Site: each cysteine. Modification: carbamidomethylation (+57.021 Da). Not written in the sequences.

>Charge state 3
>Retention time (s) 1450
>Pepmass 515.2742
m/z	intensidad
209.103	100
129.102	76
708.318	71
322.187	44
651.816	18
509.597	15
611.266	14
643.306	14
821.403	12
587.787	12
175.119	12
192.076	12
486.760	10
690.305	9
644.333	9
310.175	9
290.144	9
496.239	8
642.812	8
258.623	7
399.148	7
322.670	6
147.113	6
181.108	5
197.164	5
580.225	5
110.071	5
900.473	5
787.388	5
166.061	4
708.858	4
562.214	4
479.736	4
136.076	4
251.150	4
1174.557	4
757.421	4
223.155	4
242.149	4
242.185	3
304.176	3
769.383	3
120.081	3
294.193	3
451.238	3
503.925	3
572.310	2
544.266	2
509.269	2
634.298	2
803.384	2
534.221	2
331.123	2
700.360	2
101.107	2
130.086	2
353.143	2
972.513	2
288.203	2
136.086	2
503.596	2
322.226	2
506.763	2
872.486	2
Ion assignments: 175.119 [y1], 290.144 [y2], 258.623 [y4++], 644.333 [y5], 322.670 [y5++], 757.421 [y6], 451.238 [y8++], 972.513 [y9], 486.760 [y9++], 544.266 [y10++], 1174.557 [y11], 587.787 [y11++], 651.816 [y12++], 242.185 [b2], 572.310 [b5], 700.360 [b7], 787.388 [b8], 900.473 [b9], 642.812 [y12-H2O++], 643.306 [y12-NH3++], 769.383 [b8-H2O], 101.107 [a1], 872.486 [a9], 509.269 [p-H2O+++], 509.597 [p-NH3+++], 331.123 [internal QSD]
Peptide matches:
1. KIQSDAGSLKPEDR (prob. 99%)
Monoisotopic mass: 1542.8002 Da
Precursor error: +0.4 ppm
Share of listed intensity explained: 26%
From protein: Exportin-1/Importin-beta-like domain-containing protein (AXG93_812s1210, A0A176W0B0)
Position in protein: 70-83
Organism: Marchantia polymorpha
Measured neutral mass: 1542.801 Da

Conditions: Sample source (organism): Marchantia polymorpha. The sample: run type: fraction series; material: thallus with rhizoids; pooled conditions: Tak-1, Tak-2, Mpfer-1, Mpmri-1; extract: strong cation exchange fractionation; fraction: SCX fraction 8. enzyme=trypsin. Acquisition details: instrument Q Exactive Plus, fragmentation HCD.